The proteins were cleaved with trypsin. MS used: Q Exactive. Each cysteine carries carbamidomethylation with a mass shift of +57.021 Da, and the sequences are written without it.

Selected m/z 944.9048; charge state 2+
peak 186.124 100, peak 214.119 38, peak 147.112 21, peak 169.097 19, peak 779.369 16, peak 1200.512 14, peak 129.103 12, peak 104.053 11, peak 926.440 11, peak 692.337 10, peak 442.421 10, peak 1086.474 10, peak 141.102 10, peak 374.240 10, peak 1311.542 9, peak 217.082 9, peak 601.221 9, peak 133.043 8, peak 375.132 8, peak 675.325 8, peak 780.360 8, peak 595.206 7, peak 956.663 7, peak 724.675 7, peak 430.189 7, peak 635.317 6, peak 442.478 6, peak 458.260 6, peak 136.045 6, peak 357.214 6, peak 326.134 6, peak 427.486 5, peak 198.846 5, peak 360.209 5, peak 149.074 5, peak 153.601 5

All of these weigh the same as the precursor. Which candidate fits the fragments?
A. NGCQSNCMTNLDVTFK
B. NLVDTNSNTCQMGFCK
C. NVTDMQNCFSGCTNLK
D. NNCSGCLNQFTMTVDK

C, namely NVTDMQNCFSGCTNLK. Matched b and y fragment ions: 2 for A, 1 for B, 10 for C and 1 for D.

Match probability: 99%
Fragment ions: imm M = 104.053; y1-H2O = 129.103; imm C(cam) = 133.043; y1 = 147.112; a2 = 186.124; b2 = 214.119; TD internal = 217.082; y3-NH3 = 357.214; y3 = 374.240; DMQ internal = 375.132; b4 = 430.189; y4-NH3 = 458.260; y5 = 635.317; y6 = 692.337; y7 = 779.369; y8 = 926.440; y9 = 1086.474; y10 = 1200.512; y11-NH3 = 1311.542